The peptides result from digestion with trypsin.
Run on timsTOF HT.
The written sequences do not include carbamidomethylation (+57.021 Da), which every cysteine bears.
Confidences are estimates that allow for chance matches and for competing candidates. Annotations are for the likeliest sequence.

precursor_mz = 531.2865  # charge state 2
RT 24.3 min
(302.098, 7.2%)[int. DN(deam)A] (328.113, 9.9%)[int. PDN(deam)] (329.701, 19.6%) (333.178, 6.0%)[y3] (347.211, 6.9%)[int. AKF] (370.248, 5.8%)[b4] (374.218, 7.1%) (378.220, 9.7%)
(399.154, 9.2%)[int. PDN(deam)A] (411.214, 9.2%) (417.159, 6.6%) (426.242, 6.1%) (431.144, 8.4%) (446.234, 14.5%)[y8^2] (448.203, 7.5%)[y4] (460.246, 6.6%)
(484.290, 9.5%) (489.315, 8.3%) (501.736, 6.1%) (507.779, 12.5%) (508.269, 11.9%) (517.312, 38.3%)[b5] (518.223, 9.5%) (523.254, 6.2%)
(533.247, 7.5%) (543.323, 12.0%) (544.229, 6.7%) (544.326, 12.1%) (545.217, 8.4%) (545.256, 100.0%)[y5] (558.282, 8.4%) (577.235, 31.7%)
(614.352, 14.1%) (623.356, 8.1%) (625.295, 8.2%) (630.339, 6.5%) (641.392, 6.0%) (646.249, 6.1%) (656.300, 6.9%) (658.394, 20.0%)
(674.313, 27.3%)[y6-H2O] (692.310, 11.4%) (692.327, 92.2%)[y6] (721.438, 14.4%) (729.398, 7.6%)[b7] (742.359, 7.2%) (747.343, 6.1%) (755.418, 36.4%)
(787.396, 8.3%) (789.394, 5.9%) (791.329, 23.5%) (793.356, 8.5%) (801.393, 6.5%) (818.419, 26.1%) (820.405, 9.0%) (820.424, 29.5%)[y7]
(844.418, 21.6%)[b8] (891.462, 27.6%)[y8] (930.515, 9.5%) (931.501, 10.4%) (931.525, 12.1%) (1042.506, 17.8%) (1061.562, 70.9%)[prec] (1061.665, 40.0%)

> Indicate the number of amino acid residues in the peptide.
A total of 10 residues.

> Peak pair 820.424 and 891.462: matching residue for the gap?
Gap of 71.038 observed, consistent with residue mass 71.037 for alanine (A).

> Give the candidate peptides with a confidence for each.
GLAKFPDN(deam)AK (secure, 98%)

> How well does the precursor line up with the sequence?
The m/z should be 531.2849 in theory, so the error is +3.0 ppm.

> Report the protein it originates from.
Uncharacterized protein (D1632_11715, A0A3M7L8K2), residues 170 to 179 (other genes whose proteins hold it: 1).

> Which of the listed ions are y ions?
y3, y4, y5, y6, y7 and y8.